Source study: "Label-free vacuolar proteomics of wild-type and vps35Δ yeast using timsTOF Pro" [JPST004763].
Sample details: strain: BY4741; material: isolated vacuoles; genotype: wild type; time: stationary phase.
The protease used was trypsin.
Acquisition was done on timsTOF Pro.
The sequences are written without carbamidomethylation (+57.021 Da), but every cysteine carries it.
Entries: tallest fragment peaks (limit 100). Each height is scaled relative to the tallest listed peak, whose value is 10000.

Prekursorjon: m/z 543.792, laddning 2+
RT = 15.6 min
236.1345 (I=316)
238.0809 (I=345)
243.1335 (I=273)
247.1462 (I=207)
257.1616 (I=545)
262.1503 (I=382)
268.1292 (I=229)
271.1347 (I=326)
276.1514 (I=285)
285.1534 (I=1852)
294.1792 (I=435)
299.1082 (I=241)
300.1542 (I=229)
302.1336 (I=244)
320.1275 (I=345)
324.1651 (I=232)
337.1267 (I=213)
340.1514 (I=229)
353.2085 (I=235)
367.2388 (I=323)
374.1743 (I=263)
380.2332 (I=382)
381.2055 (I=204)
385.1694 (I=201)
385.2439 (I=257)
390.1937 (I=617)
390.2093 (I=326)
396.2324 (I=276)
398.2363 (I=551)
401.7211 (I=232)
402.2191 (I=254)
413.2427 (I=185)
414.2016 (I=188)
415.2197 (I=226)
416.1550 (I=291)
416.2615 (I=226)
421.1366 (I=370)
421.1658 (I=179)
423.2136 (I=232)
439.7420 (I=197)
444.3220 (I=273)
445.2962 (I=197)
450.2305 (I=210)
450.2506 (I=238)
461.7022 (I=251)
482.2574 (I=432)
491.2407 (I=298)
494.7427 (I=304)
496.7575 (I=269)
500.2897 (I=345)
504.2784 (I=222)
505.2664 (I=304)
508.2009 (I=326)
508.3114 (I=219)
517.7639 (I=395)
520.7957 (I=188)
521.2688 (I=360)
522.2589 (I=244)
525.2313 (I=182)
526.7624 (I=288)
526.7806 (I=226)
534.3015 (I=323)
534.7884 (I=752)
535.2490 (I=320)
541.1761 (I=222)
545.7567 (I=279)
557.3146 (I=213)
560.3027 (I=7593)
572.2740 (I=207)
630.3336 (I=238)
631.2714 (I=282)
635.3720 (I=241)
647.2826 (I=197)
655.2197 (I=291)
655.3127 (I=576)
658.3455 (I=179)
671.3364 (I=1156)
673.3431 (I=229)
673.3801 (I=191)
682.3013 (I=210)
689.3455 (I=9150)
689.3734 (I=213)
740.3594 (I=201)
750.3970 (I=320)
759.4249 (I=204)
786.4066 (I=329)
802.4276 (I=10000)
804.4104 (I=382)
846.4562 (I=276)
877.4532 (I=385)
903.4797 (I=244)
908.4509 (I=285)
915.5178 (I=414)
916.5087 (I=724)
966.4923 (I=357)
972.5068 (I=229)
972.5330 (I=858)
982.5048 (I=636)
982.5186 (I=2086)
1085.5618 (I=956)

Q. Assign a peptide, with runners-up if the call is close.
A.
* NGLLEGLNEK - high

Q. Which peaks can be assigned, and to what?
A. y7 at 802.4276 | y6 at 689.3455 | y5 at 560.3027 | b3 at 285.1534 | y6-H2O at 671.3364 | y9 at 972.5330 | parent-H2O 2+ at 534.7884 | y3 at 390.1937 | b4 at 398.2363 | a3 at 257.1616 | y8 at 915.5178 | b4-H2O at 380.2332 | y2 at 276.1514 | internal-LE at 243.1335 | y7 2+ at 401.7211 | b3-NH3 at 268.1292 | internal-LEG at 300.1542